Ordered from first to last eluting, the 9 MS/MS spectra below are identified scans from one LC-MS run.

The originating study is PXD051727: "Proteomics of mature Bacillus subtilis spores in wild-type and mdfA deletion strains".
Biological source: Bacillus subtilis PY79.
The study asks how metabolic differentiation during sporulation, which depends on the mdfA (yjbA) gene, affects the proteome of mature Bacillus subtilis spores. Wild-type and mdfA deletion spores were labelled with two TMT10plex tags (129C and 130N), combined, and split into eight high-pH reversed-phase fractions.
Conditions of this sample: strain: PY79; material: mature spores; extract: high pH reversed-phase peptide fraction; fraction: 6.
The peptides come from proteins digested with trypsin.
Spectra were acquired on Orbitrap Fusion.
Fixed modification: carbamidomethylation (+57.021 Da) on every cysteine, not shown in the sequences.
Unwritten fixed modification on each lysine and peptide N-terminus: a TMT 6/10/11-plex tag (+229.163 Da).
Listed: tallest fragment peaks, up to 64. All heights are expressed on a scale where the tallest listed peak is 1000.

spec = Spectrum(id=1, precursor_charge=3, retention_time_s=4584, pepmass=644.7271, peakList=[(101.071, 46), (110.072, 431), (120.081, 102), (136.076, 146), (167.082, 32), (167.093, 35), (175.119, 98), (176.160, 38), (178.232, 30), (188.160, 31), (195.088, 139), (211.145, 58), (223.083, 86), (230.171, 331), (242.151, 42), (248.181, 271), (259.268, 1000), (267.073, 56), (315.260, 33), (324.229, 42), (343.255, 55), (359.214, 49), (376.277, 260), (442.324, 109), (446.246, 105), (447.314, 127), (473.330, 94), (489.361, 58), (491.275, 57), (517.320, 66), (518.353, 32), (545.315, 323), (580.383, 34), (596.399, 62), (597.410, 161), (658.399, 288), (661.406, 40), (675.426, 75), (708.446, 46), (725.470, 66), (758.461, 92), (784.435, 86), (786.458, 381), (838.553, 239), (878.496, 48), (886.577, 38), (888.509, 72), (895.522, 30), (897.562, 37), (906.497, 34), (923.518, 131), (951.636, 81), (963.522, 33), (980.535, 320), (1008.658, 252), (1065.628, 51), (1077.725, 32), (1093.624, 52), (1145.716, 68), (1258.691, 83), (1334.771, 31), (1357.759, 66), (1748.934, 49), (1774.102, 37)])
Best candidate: ESVLQHGILQPLIVR at M+1
Match confidence: confident
Calculated mass: 1930.1567 Da
Intensity explained: 55%
Annotated peaks: 175.119 (y1 +R); 597.410 (y5); 725.470 (y6 +Q); 838.553 (y7 +L); 951.636 (y8 +I); 1008.658 (y9 +G); 1145.716 (y10 +H); 359.214 (b1 +E); 446.246 (b2 +S); 545.315 (b3 +V); 658.399 (b4 +L); 786.458 (b5 +Q); 923.518 (b6 +H); 980.535 (b7 +G); 1093.624 (b8 +I); 1334.771 (b10 +LQ); 580.383 (y5-NH3); 708.446 (y6-NH3); 906.497 (b6-NH3); 517.320 (a3); 758.461 (a5); 895.522 (a6); 1065.628 (a8); 167.093 (int HG-CO); 195.088 (int HG); 211.145 (int PL); 242.151 (int LQ); 324.229 (int PLI); 101.071 (imm(Q)); 110.072 (imm(H)); 230.171 (intact tag)

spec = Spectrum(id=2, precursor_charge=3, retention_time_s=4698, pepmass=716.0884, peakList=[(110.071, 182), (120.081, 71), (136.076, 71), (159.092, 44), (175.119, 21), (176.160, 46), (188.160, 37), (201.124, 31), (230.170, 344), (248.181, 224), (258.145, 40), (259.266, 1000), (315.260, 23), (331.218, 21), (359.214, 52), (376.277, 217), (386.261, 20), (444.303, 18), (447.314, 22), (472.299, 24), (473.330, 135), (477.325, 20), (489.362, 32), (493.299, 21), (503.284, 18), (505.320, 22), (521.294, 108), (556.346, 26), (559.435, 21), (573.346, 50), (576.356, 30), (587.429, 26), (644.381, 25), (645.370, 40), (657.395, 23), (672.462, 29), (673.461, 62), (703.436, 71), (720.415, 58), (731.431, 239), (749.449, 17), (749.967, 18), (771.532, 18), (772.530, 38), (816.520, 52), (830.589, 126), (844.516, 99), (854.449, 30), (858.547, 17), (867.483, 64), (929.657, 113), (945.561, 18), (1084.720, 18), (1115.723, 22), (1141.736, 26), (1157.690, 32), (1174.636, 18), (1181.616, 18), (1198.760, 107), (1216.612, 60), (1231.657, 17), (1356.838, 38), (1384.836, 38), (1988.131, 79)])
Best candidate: EITFFYADVPKK at M+1
Match confidence: confident
Calculated mass: 2144.2490 Da
Intensity explained: 28%
Annotated peaks: 376.277 (y1 +K); 830.589 (y3 +PK); 929.657 (y4 +V); 1115.723 (y6 +AD); 359.214 (b1 +E); 472.299 (b2 +I); 573.346 (b3 +T); 720.415 (b4 +F); 867.483 (b5 +F); 1216.612 (b8 +YAD); 331.218 (a1); 444.303 (a2); 120.081 (imm(F)); 136.076 (imm(Y)); 230.170 (intact tag)

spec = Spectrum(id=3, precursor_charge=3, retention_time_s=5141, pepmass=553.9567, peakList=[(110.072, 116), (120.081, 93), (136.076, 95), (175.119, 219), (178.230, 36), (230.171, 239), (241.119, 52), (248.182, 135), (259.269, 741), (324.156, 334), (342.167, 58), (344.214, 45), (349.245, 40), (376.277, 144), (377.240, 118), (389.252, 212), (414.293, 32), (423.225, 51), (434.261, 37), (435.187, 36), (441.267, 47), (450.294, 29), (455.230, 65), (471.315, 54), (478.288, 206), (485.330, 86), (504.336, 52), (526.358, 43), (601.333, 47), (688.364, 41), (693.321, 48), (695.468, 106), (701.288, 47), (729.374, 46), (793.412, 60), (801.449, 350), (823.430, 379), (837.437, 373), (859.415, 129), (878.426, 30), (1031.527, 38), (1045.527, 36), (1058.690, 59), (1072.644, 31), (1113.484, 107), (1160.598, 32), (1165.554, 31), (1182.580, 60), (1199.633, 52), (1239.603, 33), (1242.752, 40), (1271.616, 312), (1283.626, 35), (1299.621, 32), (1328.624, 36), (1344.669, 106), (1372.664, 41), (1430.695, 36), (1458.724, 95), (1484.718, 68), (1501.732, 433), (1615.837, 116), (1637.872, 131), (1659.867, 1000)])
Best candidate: FTPFDISPDTLR + a sodium ion in place of a proton (+21.982 Da) (site open)
Match confidence: fairly confident
Annotated peaks: 175.119 (y1 +R); 389.252 (y3 +TL); 601.333 (y5 +PD); 688.364 (y6 +S); 801.449 (y7 +I); 1182.580 (y10 +PFD(+21.98)); 1283.626 (y11 +T); 377.240 (b1 +F); 478.288 (b2 +T); 859.415 (b5 +PFD(+21.98)); 1271.616 (b9); 1372.664 (b10 +T); 1165.554 (y10-NH3); 349.245 (a1); 450.294 (a2); 1344.669 (a10); 1659.867 (precursor); 435.187 (int D(+21.98)ISP); 120.081 (imm(F)); 230.171 (intact tag)

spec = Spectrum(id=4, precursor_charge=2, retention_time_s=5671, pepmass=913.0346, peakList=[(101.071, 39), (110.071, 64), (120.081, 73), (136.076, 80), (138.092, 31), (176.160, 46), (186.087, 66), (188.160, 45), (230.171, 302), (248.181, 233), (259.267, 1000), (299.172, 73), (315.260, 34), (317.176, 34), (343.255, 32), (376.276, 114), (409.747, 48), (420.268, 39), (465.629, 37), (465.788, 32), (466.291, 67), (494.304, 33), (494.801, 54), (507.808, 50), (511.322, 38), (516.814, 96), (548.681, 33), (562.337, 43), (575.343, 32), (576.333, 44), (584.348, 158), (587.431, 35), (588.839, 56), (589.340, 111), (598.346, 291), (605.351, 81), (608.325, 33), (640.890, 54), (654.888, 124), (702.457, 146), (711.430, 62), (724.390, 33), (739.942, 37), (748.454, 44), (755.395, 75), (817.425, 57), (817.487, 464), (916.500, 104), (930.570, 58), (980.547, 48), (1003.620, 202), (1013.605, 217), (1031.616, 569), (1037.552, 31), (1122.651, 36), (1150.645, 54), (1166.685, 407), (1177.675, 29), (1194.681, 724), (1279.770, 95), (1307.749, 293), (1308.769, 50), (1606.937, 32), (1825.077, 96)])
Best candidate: KDDLTYILGQLS at M+1
Match confidence: confident
Calculated mass: 1823.0446 Da
Intensity explained: 45%
Annotated peaks: 587.431 (b1 +K); 702.457 (b2 +D); 817.487 (b3 +D); 930.570 (b4 +L); 1031.616 (b5 +T); 1194.681 (b6 +Y); 1013.605 (b5-H2O); 588.839 (b6-H2O²⁺); 1003.620 (a5); 1166.685 (a6); 299.172 (int LGQ); 101.071 (imm(Q)); 136.076 (imm(Y)); 230.171 (intact tag); 589.340 (b6-H2O²⁺ iso1)

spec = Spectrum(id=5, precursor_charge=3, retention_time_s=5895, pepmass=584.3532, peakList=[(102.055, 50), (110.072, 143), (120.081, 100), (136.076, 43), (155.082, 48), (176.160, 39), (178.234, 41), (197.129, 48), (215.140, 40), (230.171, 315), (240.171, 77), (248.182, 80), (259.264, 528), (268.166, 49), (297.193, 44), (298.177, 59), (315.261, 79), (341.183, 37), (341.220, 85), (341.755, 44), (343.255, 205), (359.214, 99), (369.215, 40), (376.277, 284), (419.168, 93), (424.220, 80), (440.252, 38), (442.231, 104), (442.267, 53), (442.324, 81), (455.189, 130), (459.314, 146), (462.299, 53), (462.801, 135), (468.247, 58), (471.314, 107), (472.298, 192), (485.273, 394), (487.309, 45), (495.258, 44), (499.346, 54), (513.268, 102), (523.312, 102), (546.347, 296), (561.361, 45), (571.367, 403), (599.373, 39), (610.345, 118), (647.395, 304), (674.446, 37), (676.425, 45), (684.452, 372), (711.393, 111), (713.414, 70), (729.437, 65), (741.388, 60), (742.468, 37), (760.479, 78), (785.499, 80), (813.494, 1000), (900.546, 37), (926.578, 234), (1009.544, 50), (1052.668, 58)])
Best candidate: EIVLEILTSM(+15.99)K at M+1
Match confidence: confident
Calculated mass: 1749.0364 Da
Intensity explained: 51%
Annotated peaks: 376.277 (y1 +K); 523.312 (y2 +M(+15.99)); 610.345 (y3 +S); 711.393 (y4 +T); 359.214 (b1 +E); 472.298 (b2 +I); 571.367 (b3 +V); 684.452 (b4 +L); 813.494 (b5 +E); 926.578 (b6 +I); 459.314 (y2-CH4SO); 546.347 (y3-CH4SO); 647.395 (y4-CH4SO); 760.479 (y5-CH4SO); 785.499 (a5); 102.055 (imm(E)); 230.171 (intact tag)

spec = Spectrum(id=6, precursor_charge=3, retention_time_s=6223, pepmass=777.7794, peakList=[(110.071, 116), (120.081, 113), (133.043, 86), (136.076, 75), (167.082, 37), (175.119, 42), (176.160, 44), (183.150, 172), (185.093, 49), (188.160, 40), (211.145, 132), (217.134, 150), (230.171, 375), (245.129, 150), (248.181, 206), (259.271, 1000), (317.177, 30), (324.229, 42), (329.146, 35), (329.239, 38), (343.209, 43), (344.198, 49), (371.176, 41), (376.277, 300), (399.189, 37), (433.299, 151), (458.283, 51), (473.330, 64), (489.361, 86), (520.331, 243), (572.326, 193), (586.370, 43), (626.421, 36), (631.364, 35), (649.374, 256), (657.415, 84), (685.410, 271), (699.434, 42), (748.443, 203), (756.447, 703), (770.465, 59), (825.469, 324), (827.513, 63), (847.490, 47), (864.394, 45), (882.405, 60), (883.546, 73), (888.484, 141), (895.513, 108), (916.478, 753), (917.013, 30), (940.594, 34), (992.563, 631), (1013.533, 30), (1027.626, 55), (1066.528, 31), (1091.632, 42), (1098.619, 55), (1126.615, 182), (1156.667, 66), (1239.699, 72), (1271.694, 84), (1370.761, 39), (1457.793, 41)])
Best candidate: VENLACPLLVPFVESGK at M+1
Match confidence: confident
Calculated mass: 2329.3121 Da
Intensity explained: 66%
Annotated peaks: 376.277 (y1 +K); 433.299 (y2 +G); 520.331 (y3 +S); 649.374 (y4 +E); 748.443 (y5 +V); 895.513 (y6 +F); 992.563 (y7 +P); 1091.632 (y8 +V); 329.239 (b1 +V); 458.283 (b2 +E); 572.326 (b3 +N); 685.410 (b4 +L); 756.447 (b5 +A); 916.478 (b6 +C); 1013.533 (b7 +P); 1126.615 (b8 +L); 1239.699 (b9 +L); 631.364 (y4-H2O); 657.415 (a4); 888.484 (a6); 1098.619 (a8); 183.150 (int PL-CO); 211.145 (int PL); 217.134 (int PF-CO); 245.129 (int PF); 324.229 (int PLL); 344.198 (int VPF); 371.176 (int CPL); 120.081 (imm(F)); 133.043 (imm(C(cam))); 230.171 (intact tag)

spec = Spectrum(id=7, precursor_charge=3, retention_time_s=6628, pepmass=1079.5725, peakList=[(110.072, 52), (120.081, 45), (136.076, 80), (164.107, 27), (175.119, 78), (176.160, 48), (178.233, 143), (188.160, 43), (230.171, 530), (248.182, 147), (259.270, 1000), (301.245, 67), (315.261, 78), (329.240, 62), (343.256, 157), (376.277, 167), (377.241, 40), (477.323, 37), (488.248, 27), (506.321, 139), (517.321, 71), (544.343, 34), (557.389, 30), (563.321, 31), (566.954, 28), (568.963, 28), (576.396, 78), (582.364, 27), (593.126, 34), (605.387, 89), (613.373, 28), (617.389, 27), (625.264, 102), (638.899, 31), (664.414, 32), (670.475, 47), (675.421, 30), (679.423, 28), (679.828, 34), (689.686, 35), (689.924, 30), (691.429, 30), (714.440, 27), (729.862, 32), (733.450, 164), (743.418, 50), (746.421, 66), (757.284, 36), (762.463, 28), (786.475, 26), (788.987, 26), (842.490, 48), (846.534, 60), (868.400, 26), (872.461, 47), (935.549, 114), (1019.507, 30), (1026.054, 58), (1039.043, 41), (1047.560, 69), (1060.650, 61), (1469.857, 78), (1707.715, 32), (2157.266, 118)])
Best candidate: LYVQIMPLEDANTYRFDPFDVTK at M+3
Match confidence: fairly confident
Calculated mass: 3232.6884 Da
Intensity explained: 35%
Annotated peaks: 376.277 (y1 +K); 477.323 (y2 +T); 576.396 (y3 +V); 691.429 (y4 +D); 935.549 (y6 +PF); 343.256 (b1 +L); 506.321 (b2 +Y); 605.387 (b3 +V); 733.450 (b4 +Q); 846.534 (b5 +I); 315.261 (a1); 120.081 (imm(F)); 136.076 (imm(Y)); 230.171 (intact tag)

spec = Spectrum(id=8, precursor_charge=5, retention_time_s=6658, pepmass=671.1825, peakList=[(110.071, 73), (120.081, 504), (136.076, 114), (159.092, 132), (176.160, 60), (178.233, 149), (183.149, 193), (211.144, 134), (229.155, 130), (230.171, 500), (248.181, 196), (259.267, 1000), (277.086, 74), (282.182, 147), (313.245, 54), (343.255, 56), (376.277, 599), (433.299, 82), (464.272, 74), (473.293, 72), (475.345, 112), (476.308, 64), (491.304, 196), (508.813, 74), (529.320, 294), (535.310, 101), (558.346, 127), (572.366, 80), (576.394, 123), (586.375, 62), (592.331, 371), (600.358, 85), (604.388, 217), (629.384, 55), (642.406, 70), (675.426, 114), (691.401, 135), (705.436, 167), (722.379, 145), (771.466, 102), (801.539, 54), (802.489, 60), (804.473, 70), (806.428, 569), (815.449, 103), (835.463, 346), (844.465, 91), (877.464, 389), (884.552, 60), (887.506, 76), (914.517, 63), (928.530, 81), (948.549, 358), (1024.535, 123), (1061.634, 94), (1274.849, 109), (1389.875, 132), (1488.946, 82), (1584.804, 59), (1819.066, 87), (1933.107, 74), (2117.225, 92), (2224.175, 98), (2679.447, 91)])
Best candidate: SFAGVDAFPIALNTNDVDKIVETVK at M+1
Match confidence: confident
Calculated mass: 3349.8742 Da
Intensity explained: 46%
Annotated peaks: 376.277 (y1 +K); 475.345 (y2 +V); 576.394 (y3 +T); 705.436 (y4 +E); 1274.849 (y7 +KIV); 1389.875 (y8 +D); 1488.946 (y9 +V); 802.489 (y10²⁺ +D); 1819.066 (y12 +TN); 1933.107 (y13 +N); 2117.225 (y15 +AL); 887.506 (y20³⁺); 464.272 (b2 +SF); 535.310 (b3 +A); 592.331 (b4 +G); 691.401 (b5 +V); 806.428 (b6 +D); 877.464 (b7 +A); 1024.535 (b8 +F); 282.182 (int PIA); 572.366 (int VDK); 586.375 (int DKI); 120.081 (imm(F)); 230.171 (intact tag)

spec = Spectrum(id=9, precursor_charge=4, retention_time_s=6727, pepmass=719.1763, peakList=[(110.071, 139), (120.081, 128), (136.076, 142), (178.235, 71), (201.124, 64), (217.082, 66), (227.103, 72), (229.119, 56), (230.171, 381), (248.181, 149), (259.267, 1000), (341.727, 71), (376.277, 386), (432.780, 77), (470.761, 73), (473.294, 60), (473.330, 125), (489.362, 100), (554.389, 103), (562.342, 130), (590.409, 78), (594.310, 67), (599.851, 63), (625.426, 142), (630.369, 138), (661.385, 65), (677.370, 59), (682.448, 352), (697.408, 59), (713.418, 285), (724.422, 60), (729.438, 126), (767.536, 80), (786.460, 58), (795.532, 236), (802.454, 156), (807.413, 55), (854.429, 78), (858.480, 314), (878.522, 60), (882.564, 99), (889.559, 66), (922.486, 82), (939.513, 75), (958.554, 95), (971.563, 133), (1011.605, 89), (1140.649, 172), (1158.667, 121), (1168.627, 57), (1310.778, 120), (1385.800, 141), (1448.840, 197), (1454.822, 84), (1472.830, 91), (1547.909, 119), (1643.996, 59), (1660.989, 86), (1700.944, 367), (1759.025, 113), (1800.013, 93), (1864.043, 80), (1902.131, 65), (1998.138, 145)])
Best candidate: RVSGITDLSLNSIDVLAGIETLK at M+1
Match confidence: fairly confident
Calculated mass: 2871.6687 Da
Intensity explained: 23%
Annotated peaks: 376.277 (y1 +K); 489.362 (y2 +L); 590.409 (y3 +T); 889.559 (y6 +GIE); 958.554 (b7); 1158.667 (b9 +LS); 1385.800 (b11 +LN); 1472.830 (b12 +S); 1700.944 (b14 +ID); 1800.013 (b15 +V); 1454.822 (b12-H2O); 230.171 (intact tag)